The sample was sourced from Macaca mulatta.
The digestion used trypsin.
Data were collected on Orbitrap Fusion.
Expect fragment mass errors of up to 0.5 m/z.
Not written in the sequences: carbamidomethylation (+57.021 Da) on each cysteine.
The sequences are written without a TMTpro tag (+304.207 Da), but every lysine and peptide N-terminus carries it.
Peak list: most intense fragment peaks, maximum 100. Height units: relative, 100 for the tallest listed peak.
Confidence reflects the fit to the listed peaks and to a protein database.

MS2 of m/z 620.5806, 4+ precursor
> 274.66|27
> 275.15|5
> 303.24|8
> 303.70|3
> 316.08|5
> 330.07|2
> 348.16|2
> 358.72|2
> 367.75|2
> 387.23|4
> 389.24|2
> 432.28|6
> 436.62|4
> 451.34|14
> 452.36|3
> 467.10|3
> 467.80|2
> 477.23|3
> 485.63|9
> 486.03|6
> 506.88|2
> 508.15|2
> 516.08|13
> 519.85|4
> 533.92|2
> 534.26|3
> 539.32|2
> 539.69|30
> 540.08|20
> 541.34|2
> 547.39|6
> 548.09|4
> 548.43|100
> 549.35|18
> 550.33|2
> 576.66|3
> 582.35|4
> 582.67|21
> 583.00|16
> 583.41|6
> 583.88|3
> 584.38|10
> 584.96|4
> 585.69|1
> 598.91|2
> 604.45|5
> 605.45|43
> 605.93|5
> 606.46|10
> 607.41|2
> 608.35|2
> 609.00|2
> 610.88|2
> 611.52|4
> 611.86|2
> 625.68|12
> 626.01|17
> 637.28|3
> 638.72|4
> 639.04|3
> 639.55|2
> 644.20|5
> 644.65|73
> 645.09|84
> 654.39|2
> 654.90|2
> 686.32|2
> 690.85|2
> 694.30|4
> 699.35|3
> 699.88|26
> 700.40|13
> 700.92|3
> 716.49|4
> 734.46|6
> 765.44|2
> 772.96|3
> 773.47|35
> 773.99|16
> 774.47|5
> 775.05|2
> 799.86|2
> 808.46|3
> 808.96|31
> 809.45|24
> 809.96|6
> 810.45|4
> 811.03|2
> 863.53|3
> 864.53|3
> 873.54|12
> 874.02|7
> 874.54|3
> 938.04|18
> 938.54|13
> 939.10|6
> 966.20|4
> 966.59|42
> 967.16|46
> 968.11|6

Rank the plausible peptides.
ADDKEACFAEEGPK
Match confidence: almost certain, 99%

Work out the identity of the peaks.
y2^2 = 274.66, y1 = 451.34, y1 13C = 452.36, y2 = 548.43, y2 13C = 549.35, b5^2 = 584.38, y3 = 605.45, y11^3 = 625.68, b7^2 = 699.88, y4 = 734.46, b8^2 = 773.47, b9^2 = 808.96, y5 = 863.53, b10^2 = 873.54, b12^2 = 966.59

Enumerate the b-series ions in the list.
b5, b7, b8, b9, b10 and b12.

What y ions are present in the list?
y1, y2, y3, y4, y5 and y11.

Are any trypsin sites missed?
1 missed: after K4.